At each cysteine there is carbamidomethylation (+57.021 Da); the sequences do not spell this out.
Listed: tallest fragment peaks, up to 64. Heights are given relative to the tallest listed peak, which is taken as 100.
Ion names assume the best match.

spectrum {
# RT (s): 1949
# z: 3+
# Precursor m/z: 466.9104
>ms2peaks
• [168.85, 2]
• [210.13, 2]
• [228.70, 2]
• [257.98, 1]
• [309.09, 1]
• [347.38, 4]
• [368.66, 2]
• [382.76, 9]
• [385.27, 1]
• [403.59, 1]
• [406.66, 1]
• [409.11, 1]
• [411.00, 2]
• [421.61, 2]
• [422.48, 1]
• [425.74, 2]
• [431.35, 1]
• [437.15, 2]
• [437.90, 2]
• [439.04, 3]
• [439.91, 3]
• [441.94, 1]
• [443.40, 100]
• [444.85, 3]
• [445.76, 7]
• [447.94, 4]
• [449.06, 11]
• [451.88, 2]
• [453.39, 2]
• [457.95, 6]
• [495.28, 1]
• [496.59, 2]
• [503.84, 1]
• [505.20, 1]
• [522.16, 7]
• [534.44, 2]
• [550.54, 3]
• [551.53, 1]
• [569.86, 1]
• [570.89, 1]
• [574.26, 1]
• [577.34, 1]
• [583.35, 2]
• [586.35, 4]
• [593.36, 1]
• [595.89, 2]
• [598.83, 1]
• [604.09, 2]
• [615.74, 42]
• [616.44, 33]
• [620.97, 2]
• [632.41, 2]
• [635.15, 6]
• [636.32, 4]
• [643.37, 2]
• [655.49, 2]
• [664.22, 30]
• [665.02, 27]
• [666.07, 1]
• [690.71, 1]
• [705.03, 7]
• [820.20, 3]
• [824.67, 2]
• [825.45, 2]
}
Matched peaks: [(382.76, "y6^2 or b6^2"), (439.04, "b7^2"), (443.40, "y10^3"), (522.16, "y4"), (615.74, "y9^2"), (664.22, "y10^2")]
Match: APYRFELDM(ox)LK - very strong, 99%
PTMs: oxidation on M9
Elemental formula: C64H99N15O18S
Explained intensity: 50%
Cleavages seen: 3 of 10
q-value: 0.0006
From protein: Probable endonuclease 4 (nfo, A0A2T5IKC3)
Species: Trichococcus patagoniensis
Measured neutral mass: 1397.709 Da
Residues whose order the peaks leave open: Y3-L7, D8-K11

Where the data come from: The sample was obtained from Trichococcus patagoniensis. Sample details: strain: DSM 18806T; material: cells; treatment: growth at 0 °C; extract: French press lysate, in-gel tryptic digest; fraction: gel slice c. The protease used was trypsin. The mass spectrometer used was LTQ Orbitrap, with CID as the fragmentation method. Expect fragment mass errors of up to 0.5 m/z.